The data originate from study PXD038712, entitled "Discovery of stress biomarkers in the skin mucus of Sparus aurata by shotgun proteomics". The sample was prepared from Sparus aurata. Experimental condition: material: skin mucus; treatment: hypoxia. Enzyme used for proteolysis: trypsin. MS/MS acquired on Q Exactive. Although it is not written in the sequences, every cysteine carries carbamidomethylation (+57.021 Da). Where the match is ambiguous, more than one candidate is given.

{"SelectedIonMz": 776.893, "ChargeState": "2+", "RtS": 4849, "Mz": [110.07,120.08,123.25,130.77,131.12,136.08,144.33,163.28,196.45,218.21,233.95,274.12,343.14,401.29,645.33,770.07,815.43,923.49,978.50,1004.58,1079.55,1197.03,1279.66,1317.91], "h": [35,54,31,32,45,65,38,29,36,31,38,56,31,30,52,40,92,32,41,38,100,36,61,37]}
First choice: LCSLTYGIGGENLR (confidence 90%)
Modifications: only the fixed ones; Elemental formula: C66H109N19O22S; Calculated mass: 1551.7715 Da; Backbone bonds with an ion: 5 of 13; Source protein: Connector enhancer of kinase suppressor of Ras 1 (cnksr1, A0A671VAN0); Protein's organism: Sparus aurata; Neutral mass: 1551.771 Da
Marked peaks: 1079.55: y10, 815.43: y8, 136.08: Y immonium, 1279.66: y12, 274.12: b2, 645.33: y6, 978.50: y9, 343.14: b3-H2O